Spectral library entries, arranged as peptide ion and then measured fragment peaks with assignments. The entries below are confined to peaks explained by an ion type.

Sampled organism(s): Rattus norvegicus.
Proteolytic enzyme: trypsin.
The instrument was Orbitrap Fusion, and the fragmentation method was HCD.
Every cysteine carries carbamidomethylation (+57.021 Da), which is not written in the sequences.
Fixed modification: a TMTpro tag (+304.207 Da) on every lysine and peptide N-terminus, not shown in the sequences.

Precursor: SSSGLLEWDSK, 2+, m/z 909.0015
305.215  551 whole tag
364.252  136 a1
392.247  435 b1
451.320  523 y1
479.278  232 b2
538.352  1000 y2
566.310  206 b3
623.332  275 b4
653.379  414 y3
708.422  281 a5
736.416  635 b5
839.458  361 y4
849.500  390 b6
900.494  115 parent-NH3^2
978.541  408 b7
1279.647  126 b9
Assignment confidence: 99%

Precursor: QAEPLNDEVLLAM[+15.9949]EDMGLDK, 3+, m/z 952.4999
183.149  52 int. PL-CO
211.144  27 int. PL
230.077  47 int. ND
245.077  77 int. DE
305.214  84 whole tag
325.187  101 int. PLN
344.145  32 int. DEV
359.120  60 int. NDE
405.278  34 a1
433.273  227 b1
440.214  258 int. PLND
451.320  298 y1
458.187  17 int. NDEV
504.310  193 b2
566.347  132 y2
569.257  138 int. PLNDE
605.357  71 a3
633.352  1000 b3
668.325  23 int. PLNDEV
679.430  32 y3
730.406  36 b4
736.453  97 y4
815.492  24 a5
825.478  18 b5-H2O
843.490  150 b5
867.493  117 y5
957.532  68 b6
982.519  31 y6
1072.560  41 b7
1093.551  39 y7-H2O
1111.563  22 y7
1184.574  17 b8-NH3
1201.601  92 b8
1265.636  46 y9-CH4SO
1300.670  44 b9
1378.715  16 y10-CH4SO
1413.750  20 b10
1414.753  23 b10+i
Assignment confidence: 90%

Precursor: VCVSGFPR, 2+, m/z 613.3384
120.081  357 imm F
158.092  121 y1-NH3
175.119  323 y1
255.145  1000 y2-NH3
272.172  434 y2
305.214  286 whole tag
329.128  50 int. CVS-H2O
347.138  74 int. CVS
376.288  214 a1
402.214  51 y3-NH3
404.160  52 int. CVSG
404.283  457 b1
419.240  83 y3
476.261  117 y4
563.294  152 y5
564.313  264 b2
635.387  74 a3
662.361  166 y6
663.381  99 b3
750.412  128 b4
789.423  52 b5-H2O
807.435  407 b5
822.393  291 y7
926.508  132 a6
954.503  169 b6
Assignment confidence: 99%

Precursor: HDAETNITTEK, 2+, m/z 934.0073
305.214  672 whole tag
414.279  254 a1
442.273  564 b1
451.320  1000 y1
557.300  950 b2
580.362  290 y2
628.337  242 b3
681.409  461 y3
729.384  181 a4
757.379  396 b4
782.457  722 y4
840.415  111 b5-H2O
858.425  143 b5
895.542  188 y5
925.000  164 parent-H2O^2
954.461  94 b6-H2O
972.469  679 b6
1009.584  125 y6
1085.553  322 b7
1092.612  99 y7-H2O
1110.630  145 y7
1310.710  220 y9
1416.686  75 b10
1425.740  156 y10
Assignment confidence: 99%

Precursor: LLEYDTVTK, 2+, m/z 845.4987
136.076  65 imm Y
243.134  48 int. LE
305.214  679 whole tag
390.303  604 a1
418.298  1000 b1
451.320  637 y1
503.387  78 a2
531.382  481 b2
534.357  46 y2-H2O
552.368  610 y2
632.430  92 a3
651.436  155 y3
660.425  619 b3
752.484  323 y4
795.493  83 a4
823.487  131 b4
849.500  53 y5-H2O
867.511  125 y5
938.515  427 b5
1011.569  30 a6
1021.552  124 b6-H2O
1030.575  115 y6
1039.562  161 b6
1110.631  53 a7
1120.621  92 b7-H2O
1138.628  96 b7
1159.612  39 y7
1221.668  38 b8-H2O
1272.696  48 y8
Assignment confidence: 99%